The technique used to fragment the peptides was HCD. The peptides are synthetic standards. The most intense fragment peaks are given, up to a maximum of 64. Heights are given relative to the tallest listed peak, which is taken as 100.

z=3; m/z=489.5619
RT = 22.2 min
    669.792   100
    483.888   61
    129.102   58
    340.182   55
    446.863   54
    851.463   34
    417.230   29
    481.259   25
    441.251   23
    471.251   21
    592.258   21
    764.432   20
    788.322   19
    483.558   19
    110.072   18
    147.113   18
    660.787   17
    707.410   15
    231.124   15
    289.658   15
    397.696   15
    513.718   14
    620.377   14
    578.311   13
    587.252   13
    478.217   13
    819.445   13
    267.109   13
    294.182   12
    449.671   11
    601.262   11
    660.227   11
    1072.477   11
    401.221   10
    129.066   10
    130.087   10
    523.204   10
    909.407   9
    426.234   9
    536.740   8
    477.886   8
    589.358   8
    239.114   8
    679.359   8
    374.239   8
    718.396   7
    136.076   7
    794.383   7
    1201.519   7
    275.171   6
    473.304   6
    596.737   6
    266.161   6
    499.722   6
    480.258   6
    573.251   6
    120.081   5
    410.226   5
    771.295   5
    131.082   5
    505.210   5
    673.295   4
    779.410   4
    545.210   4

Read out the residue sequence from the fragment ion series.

The precursor ion at m/z 489.5619 carries charge 3+, so its neutral mass is 1465.664 Da.

The y ladder begins at 19.018 (water plus a proton) and is read from the C-terminus:
y1 147.113: +128.095 = K
y2 294.182: +147.069 = F
y3 441.251: +147.069 = F
y4 578.311: +137.060 = H
y5 679.359: +101.048 = T
y6 794.383: +115.024 = D
y7 909.407: +115.024 = D
y8 1072.477: +163.070 = Y
y9 1201.519: +129.042 = E
Delta (MH+ - last y): 265.15 = perhaps H + K (order unknown)

Reading the b ions from the N-terminus, with a proton (1.007) as the start:
b2 266.161: +265.154 = perhaps H + K (order unknown)
b? 673.295: +407.134 = an unread stretch
b? 788.322: +115.027 = D

The steps fix [265.154 Da]EYDDTHFFK, where a mass stands for residues that they leave open.

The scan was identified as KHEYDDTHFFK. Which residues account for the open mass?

265.154 Da is KH, whose residues add up to 265.154.
The whole peptide comes to 1465.663 Da, against 1465.664 measured.

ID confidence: 99%
Ions assigned: 147.11 -> y1, 294.18 -> y2, 441.25 -> y3, 578.31 -> y4, 289.66 -> y4++, 679.36 -> y5, 340.18 -> y5++, 794.38 -> y6, 397.70 -> y6++, 909.41 -> y7, 1072.48 -> y8, 536.74 -> y8++, 1201.52 -> y9, 601.26 -> y9++, 669.79 -> y10++, 446.86 -> y10+++, 266.16 -> b2, 673.30 -> b5, 788.32 -> b6, 513.72 -> b8++, 587.25 -> b9++, 660.79 -> b10++, 129.10 -> y1-H2O, 130.09 -> y1-NH3, 592.26 -> y9-H2O++, 771.30 -> b6-NH3, 505.21 -> b8-NH3++, 483.56 -> p-H2O+++, 483.89 -> p-NH3+++, 239.11 -> TH internal, 267.11 -> HE internal, 110.07 -> imm(H), 120.08 -> imm(F), 136.08 -> imm(Y)